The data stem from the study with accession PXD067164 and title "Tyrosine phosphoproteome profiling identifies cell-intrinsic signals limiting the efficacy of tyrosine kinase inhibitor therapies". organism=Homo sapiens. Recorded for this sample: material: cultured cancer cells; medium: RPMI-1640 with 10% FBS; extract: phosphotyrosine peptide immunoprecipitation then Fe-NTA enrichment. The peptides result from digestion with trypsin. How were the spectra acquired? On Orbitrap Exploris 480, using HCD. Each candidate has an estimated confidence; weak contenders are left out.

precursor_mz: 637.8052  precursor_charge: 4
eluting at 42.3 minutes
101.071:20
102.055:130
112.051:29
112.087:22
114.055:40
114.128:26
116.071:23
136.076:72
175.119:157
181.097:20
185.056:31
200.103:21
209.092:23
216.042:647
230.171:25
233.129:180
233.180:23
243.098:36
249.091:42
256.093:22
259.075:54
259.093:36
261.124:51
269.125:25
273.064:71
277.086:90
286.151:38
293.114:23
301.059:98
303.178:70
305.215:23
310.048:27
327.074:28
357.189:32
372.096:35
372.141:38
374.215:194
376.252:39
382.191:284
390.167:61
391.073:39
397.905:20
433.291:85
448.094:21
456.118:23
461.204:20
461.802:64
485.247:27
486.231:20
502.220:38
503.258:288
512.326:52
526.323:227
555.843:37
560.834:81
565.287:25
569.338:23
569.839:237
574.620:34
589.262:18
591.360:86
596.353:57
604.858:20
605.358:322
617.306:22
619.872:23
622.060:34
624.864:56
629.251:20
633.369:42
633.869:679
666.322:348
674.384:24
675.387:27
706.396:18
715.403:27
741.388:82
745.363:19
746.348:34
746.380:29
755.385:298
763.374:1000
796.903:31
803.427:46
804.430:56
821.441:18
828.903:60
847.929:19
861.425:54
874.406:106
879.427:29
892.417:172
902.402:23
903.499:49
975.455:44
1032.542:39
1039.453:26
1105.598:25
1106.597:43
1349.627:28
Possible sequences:
#1 (+304.21)-AGK(+304.21)GESAGY(+79.97)M(+15.99)EPYEAQR, probability 55%
#2 (+304.21)-AGK(+304.21)GES(+79.97)AGYM(+15.99)EPYEAQR, probability 40%
The doubt is over which residue is modified.
Protein: SH2 domain-containing adapter protein B (SHB, Q15464) | Position in protein: 260-276 | Taxon: Homo sapiens
Assignments (first sequence):
imm Q	101.07
imm E	102.06
imm R-17	112.09
imm Y	136.08
y1	175.12
AQ internal	200.10
imm Y(ph)	216.04
PY-28 internal	233.13
M(+15.99)E-28 internal	249.09
M(+15.99)E-18 internal	259.08
PY internal	261.12
GY(+79.97)-28 internal	273.06
M(+15.99)E internal	277.09
y2-17	286.15
YE internal	293.11
GY(+79.97) internal	301.06
y2	303.18
cleaved tag	305.22
y3-17	357.19
AGY(+79.97) internal	372.10
y3	374.22
b1	376.25
y6^2+	382.19
EPY internal	390.17
Y(+79.97)M(+15.99) internal	391.07
b3^2+	433.29
GY(+79.97)M(+15.99) internal	448.09
PYEA internal	461.20
b4^2+	461.80
y4-18	485.25
y4-17	486.23
y4	503.26
b5^2+	526.32
b6-18^2+	560.83
b6^2+	569.84
PYEAQ internal	589.26
b7-18^2+	596.35
b7^2+	605.36
b8-18^2+	624.86
b8^2+	633.87
y5	666.32
y6-18	745.36
y6-17	746.35
b9-18^2+	746.38
b9^2+	755.39
y6	763.37
b10^2+	828.90
y7-18	874.41
y7	892.42
y8-64	975.46
y8	1039.45